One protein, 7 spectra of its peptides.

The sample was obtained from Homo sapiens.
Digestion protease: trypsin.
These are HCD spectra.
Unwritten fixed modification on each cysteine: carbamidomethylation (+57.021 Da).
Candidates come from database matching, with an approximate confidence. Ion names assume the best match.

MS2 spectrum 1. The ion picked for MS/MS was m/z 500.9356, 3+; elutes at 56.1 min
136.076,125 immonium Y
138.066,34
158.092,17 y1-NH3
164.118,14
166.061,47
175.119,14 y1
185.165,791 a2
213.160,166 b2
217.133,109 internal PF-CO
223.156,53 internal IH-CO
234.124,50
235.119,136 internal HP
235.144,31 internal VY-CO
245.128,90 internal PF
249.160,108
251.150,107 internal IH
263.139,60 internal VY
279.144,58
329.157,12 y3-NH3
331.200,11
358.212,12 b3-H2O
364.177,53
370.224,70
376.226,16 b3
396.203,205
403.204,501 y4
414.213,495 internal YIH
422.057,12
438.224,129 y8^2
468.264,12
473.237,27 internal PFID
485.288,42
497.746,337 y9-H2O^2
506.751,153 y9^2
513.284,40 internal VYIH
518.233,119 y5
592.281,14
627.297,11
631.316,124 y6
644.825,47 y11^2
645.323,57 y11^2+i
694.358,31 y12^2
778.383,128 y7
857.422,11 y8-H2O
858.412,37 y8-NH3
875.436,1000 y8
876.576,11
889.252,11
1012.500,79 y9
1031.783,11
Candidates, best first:
#1 LVYIHPFIDGNGR (99%)

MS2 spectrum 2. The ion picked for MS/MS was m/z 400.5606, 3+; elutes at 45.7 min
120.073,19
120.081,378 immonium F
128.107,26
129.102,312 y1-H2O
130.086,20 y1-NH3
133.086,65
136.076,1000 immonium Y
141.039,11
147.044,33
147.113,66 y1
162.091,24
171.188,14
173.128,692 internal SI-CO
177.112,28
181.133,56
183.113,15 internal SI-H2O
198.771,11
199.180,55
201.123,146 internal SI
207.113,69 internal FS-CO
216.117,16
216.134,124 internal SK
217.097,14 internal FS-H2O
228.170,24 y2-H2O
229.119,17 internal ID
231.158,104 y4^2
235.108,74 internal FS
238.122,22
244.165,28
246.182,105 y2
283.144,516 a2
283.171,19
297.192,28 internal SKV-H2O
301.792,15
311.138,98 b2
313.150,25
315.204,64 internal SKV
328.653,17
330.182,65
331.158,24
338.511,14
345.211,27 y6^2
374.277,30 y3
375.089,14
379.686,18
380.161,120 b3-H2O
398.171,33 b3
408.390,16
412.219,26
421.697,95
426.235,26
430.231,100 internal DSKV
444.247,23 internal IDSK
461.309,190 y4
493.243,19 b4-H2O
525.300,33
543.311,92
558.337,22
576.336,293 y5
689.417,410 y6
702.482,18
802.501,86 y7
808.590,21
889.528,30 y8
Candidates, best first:
#1 YFSIIDSKVK (99%)

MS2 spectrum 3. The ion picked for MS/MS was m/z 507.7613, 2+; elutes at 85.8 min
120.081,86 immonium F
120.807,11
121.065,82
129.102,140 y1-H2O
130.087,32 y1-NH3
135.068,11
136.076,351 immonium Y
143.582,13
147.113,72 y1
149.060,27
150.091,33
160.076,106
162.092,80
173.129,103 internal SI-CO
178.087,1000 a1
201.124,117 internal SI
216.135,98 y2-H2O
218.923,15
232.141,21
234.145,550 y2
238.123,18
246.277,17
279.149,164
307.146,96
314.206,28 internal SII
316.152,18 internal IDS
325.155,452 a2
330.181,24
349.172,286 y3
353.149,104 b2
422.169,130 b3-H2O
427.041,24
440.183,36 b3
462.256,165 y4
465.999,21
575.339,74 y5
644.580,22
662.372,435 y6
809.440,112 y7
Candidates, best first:
#1 [Acetyl]-YFSIIDSK (99%)

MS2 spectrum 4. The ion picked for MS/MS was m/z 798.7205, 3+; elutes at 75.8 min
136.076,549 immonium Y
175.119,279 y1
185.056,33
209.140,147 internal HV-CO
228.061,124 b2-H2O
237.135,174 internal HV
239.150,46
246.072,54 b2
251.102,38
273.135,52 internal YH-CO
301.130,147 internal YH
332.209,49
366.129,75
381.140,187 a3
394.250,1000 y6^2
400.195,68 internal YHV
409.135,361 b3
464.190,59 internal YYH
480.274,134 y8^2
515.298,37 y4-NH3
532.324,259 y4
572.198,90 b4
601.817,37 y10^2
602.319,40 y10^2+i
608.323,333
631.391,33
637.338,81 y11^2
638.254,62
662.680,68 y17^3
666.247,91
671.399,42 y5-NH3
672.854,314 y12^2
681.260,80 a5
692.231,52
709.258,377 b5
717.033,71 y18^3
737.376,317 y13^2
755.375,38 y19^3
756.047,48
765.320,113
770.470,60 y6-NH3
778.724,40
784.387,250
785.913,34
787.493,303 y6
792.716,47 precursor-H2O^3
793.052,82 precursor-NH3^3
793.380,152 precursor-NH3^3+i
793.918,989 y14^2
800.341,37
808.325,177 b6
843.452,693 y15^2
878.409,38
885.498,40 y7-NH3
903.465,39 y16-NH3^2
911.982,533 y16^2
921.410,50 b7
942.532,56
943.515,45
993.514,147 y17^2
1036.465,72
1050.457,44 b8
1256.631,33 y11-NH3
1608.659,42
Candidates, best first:
#1 [Carbamyl]-SDYYHVLEAANEGDVRPFIR (99%)

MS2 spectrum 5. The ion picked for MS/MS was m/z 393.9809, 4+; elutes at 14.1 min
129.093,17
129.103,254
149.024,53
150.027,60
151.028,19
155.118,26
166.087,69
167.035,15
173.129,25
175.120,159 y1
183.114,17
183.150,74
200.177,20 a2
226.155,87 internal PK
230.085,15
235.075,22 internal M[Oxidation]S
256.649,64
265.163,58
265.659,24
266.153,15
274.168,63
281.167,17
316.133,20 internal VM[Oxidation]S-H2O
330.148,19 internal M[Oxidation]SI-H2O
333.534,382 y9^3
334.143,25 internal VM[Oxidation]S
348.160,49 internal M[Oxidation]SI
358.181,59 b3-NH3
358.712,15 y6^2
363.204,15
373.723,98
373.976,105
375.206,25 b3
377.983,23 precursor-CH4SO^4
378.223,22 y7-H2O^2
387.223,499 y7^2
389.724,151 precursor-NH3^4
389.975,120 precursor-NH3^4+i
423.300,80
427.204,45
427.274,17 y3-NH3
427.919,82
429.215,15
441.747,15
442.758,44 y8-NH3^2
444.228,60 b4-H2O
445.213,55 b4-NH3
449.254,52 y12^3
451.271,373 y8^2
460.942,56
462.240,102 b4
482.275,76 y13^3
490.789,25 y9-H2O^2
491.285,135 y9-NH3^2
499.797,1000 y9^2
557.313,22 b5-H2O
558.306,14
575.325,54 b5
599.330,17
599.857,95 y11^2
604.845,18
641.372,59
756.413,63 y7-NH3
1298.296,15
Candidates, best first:
#1 KVM[Oxidation]SIPKGNSALRR (99%)

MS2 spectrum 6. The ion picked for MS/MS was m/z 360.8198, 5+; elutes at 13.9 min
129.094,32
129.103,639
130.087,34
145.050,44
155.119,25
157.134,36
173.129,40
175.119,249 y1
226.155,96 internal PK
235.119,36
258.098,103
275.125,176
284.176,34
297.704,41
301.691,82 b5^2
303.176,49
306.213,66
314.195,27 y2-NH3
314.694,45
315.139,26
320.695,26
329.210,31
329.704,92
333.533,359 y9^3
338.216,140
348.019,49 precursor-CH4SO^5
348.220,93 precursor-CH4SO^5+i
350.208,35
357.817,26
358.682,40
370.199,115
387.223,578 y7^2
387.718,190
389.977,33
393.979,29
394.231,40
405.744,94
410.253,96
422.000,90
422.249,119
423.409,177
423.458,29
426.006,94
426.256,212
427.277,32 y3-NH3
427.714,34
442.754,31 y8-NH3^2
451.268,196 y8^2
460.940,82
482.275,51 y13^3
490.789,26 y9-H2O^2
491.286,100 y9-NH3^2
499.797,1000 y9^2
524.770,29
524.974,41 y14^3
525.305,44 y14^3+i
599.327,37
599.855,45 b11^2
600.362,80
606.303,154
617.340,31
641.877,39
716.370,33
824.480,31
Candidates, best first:
#1 VKKVM[Oxidation]SIPKGNSALRR (99%)

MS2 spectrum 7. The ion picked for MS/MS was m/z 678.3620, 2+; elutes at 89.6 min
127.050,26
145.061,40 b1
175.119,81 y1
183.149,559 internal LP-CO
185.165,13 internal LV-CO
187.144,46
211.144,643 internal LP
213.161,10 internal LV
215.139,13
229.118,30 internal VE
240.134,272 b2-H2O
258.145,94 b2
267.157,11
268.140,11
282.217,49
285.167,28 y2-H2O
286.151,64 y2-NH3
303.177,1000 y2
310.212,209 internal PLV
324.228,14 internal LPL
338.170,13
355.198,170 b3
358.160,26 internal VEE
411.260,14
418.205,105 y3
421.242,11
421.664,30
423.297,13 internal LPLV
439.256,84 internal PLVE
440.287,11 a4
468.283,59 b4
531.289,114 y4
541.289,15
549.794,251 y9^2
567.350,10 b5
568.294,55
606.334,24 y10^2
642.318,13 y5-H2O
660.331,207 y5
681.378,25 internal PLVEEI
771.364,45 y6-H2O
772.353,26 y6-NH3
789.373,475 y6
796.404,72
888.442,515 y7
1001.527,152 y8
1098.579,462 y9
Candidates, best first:
#1 [Carbamyl]-TLPLVEEIDQR (99%)

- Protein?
  Protein adenylyltransferase FICD (FICD, Q9BVA6).

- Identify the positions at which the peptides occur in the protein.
  TLPLVEEIDQR (183-193), YFSIIDSK (194-201), YFSIIDSKVK (194-203), VKKVMSIPKGNSALRR (202-217), KVMSIPKGNSALRR (204-217), LVYIHPFIDGNGR (359-371), SDYYHVLEAANEGDVRPFIR (397-416).

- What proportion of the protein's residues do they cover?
  68 of its 458 residues (15%).